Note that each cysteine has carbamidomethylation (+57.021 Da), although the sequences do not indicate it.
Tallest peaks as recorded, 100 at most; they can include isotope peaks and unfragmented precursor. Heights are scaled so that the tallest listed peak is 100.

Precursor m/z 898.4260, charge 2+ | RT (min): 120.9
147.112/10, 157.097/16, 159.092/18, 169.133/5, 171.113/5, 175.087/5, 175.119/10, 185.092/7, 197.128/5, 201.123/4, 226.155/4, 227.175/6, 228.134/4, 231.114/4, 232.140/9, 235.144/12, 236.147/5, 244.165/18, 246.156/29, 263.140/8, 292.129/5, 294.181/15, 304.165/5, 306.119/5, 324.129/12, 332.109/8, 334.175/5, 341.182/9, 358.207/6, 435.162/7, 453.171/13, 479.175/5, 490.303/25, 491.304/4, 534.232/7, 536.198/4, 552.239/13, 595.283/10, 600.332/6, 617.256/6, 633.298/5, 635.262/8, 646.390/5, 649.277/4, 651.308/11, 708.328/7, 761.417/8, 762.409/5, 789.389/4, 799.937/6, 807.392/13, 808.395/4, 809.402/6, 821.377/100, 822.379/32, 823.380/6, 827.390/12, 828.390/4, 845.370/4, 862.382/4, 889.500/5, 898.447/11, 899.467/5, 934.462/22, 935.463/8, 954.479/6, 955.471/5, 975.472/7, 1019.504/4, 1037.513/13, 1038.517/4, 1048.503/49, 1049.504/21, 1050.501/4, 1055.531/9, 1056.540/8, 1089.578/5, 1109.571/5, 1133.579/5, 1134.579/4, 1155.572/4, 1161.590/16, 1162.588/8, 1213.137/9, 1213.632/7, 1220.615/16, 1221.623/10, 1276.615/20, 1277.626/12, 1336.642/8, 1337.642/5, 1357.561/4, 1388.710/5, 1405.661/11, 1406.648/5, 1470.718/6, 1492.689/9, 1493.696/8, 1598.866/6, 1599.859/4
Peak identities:
y1+	175.12
y2+	246.16
y5+	595.28
y7+	821.38
y8+	934.46
y9+	1048.50
y10+	1161.59
y11+	1276.62
y12+	1405.66
y13+	1492.69
b2+	157.10
b3+	304.17
b6+	635.26
b9+	975.47
b6-H2O+	617.26
b8-NH3+	845.37
internal GFS	292.13
internal SED	332.11
internal FSED	479.18
y7+ M+1	822.38
y7+ M+2	823.38
y8+ M+1	935.46
y9+ M+1	1049.50
y9+ M+2	1050.50
y10+ M+1	1162.59
y11+ M+1	1277.63
y13+ M+1	1493.70
Suggested sequence: VGFSEDINLPESFDAR
Est. probability: 99%
Monoisotopic mass: 1794.8424 Da
Precursor mass error: -2.8 ppm
Explained intensity: 45%
Bond coverage: 11 of 15
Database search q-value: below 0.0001
Precursor neutral mass: 1794.837 Da
Order taken from the database: V1-G2, P10-E11, S12-D14

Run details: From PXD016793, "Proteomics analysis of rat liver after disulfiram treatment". Origin (species): Rattus norvegicus. Sample details: strain: Sprague-Dawley; material: liver; treatment: none (standard diet alone); dose: 0 mg/kg body weight; medium: standard diet; time: 12 weeks. The proteins underwent trypsin digestion. Acquisition details: instrument Q Exactive, fragmentation HCD.